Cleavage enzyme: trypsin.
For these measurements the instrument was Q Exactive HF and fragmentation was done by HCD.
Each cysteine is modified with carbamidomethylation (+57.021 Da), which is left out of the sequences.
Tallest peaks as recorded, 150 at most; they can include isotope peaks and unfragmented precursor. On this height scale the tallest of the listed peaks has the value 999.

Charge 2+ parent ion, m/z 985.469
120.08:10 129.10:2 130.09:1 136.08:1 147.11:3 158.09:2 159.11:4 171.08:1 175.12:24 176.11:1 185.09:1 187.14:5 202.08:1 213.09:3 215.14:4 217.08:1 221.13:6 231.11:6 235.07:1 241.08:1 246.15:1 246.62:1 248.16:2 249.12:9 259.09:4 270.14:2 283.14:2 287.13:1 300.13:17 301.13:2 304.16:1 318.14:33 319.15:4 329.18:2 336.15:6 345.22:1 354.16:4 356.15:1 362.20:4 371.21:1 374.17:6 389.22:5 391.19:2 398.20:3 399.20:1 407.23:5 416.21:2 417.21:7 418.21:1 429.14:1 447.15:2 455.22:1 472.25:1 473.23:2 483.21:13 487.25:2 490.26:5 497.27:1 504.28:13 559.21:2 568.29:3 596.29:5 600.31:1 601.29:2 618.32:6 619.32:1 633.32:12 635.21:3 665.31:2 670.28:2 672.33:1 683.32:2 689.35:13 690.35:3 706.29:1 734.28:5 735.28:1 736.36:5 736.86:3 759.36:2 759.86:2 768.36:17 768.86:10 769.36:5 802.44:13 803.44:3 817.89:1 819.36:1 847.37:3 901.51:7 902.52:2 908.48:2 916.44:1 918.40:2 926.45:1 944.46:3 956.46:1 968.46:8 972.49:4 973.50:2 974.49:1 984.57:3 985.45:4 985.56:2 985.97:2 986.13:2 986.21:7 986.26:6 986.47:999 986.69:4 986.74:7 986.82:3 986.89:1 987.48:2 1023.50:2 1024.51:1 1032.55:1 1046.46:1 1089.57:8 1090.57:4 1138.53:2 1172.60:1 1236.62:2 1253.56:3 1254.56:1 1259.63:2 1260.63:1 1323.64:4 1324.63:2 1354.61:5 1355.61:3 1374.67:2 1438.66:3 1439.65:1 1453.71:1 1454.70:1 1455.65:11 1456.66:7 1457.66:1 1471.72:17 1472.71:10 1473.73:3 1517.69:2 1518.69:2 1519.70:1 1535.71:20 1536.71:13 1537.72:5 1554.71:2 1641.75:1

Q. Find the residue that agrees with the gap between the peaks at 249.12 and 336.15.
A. They sit 87.03 apart, and that matches serine (S) (residue mass 87.03).

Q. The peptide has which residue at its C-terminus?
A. Lysine, written K.

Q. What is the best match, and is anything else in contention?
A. FTSVPDSM(ox)GMVLAQQNTK (almost certain)

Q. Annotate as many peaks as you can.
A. 120.08 = immonium F; 129.10 = y1-H2O; 130.09 = y1-NH3; 147.11 = y1; 185.09 = int. PD-CO; 213.09 = int. PD; 221.13 = a2; 231.11 = b2-H2O; 235.07 = int. SM(ox); 248.16 = y2; 249.12 = b2; 318.14 = b3-H2O; 319.15 = b3-H2O iso1; 336.15 = b3; 362.20 = y3; 417.21 = b4-H2O; 418.21 = b4-H2O iso1; 447.15 = int. PDSM(ox); 472.25 = y4-H2O; 473.23 = y4-NH3; 490.26 = y4; 600.31 = y5-H2O; 601.29 = y5-NH3; 618.32 = y5; 619.32 = y5 iso1; 635.21 = int. PDSM(ox)GM; 672.33 = y6-NH3; 689.35 = y6; 690.35 = y6 iso1; 736.36 = y14-CH4SO++; 736.86 = y14-CH4SO++ iso1; 759.36 = y14-H2O++; 759.86 = y14-H2O++ iso1; 768.36 = y14++; 768.86 = y14++ iso1; 769.36 = y14++ iso2; 802.44 = y7; 803.44 = y7 iso1; 817.89 = y15++; 901.51 = y8; 902.52 = y8 iso1; 1032.55 = y9; 1089.57 = y10; 1090.57 = y10 iso1; 1172.60 = y11-CH4SO; 1259.63 = y12-CH4SO; 1260.63 = y12-CH4SO iso1; 1323.64 = y12; 1324.63 = y12 iso1; 1374.67 = y13-CH4SO; 1438.66 = y13; 1439.65 = y13 iso1; 1471.72 = y14-CH4SO; 1472.71 = y14-CH4SO iso1; 1473.73 = y14-CH4SO iso2; 1518.69 = y14-NH3; 1519.70 = y14-NH3 iso1; 1535.71 = y14; 1536.71 = y14 iso1; 1537.72 = y14 iso2

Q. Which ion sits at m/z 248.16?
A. m/z 248.16 is identified as y2, representing the last 2 residues (TK), charge 1+.

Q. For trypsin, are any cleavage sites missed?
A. It has none.

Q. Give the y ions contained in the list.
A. y1, y2, y3, y4, y5, y6, y7, y8, y9, y10, y12, y13, y14 and y15.

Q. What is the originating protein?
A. Nebulin (Neb, A0A571BF58), residues 1476 to 1493; number of other genes with the same peptide: 1.